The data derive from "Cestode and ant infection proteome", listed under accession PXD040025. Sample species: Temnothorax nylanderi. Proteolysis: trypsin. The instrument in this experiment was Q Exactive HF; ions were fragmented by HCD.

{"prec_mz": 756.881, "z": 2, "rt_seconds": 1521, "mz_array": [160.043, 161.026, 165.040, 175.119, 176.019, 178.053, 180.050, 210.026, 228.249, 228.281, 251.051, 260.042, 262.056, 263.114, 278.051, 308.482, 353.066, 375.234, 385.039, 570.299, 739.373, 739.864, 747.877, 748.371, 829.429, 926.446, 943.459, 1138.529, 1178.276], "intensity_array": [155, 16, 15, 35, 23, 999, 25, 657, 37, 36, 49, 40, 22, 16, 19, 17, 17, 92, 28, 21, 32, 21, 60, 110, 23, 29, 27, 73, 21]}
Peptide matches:
1) (+57.02)-QRVENGANPDLSR, 0.35
Measured neutral mass: 1511.747 Da
Assigned peaks: y1 = 175.119 | y3 = 375.234 | b4 = 570.299 | precursor-H2O²⁺ = 747.877 | precursor-NH3²⁺ = 748.371 | y8 = 829.429 | b8 = 926.446 | y9 = 943.459 | b10 = 1138.529